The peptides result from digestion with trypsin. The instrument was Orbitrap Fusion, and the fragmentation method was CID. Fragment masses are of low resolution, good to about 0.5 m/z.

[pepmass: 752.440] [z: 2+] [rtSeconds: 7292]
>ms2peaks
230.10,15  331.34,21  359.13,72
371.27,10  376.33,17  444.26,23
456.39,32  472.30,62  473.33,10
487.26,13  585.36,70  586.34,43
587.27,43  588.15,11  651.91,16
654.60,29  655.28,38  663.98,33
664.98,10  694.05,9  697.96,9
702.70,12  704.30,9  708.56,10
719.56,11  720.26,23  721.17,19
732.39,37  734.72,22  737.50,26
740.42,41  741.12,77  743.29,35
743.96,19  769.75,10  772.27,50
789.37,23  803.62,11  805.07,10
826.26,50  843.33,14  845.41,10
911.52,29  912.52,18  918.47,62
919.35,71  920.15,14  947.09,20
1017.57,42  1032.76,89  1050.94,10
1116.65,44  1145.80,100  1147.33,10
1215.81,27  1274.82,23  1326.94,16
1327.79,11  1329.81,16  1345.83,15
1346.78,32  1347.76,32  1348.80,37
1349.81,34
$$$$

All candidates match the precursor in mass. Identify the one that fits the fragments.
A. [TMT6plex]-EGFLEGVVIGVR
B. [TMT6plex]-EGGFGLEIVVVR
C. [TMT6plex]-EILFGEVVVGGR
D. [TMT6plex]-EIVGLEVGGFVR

C

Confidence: 0.99
Labelled peaks: 331.34 -> a1, 359.13 -> b1, 371.27 -> y4-NH3, 444.26 -> a2, 472.30 -> b2, 473.33 -> b2 M+1, 487.26 -> y5, 585.36 -> b3, 586.34 -> y6, 732.39 -> b4, 743.29 -> precursor-H2O^2, 772.27 -> y8, 789.37 -> b5, 918.47 -> b6, 919.35 -> y9, 1017.57 -> b7, 1032.76 -> y10, 1116.65 -> b8, 1145.80 -> y11, 1215.81 -> b9, 1329.81 -> b11